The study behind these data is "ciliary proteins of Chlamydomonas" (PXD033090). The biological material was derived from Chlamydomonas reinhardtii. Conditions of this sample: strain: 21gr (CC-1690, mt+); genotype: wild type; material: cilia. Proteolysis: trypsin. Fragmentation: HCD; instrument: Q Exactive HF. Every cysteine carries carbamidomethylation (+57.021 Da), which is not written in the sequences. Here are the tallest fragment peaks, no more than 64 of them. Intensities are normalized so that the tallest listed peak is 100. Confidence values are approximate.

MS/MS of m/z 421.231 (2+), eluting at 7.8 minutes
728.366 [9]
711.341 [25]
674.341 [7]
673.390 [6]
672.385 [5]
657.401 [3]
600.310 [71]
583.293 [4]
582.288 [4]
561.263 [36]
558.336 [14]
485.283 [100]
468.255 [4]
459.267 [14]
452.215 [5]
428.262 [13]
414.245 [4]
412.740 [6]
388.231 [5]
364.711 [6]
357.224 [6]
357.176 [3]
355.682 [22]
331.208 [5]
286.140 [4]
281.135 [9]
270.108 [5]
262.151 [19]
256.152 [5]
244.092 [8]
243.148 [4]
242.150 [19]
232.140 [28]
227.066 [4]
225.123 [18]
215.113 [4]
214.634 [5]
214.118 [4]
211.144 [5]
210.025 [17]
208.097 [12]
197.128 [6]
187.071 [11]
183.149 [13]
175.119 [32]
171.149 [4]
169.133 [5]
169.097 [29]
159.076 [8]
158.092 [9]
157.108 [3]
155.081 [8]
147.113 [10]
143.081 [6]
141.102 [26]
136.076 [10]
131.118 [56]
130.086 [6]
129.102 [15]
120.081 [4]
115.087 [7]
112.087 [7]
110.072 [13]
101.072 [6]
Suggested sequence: LQDGPVGR
How sure: 99%
Formula: C35H60N12O12
Bond coverage: 7 of 7
Organism: Chlamydomonas reinhardtii
Observed mass: 840.447 Da
Order taken from the database: none
Fragment matches: 485.283 y5, 600.310 y6, 175.119 y1, 232.140 y2, 711.341 y7-17, 355.682 y7-18^2, 242.150 b2, 225.123 b2-17, 428.262 y4, 158.092 y1-17, 728.366 y7, 244.092 int(QD), 155.081 int(GP), 112.087 Imm-R-17, 197.128 int(PV), 101.072 Imm-Q, 214.634 y4^2, 169.133 int(PV-28), 270.108 int(DGP), 331.208 y3, 243.148 y5^2, 215.113 y2-17, 468.255 y5-17, 357.176 b3, 157.108 y1-18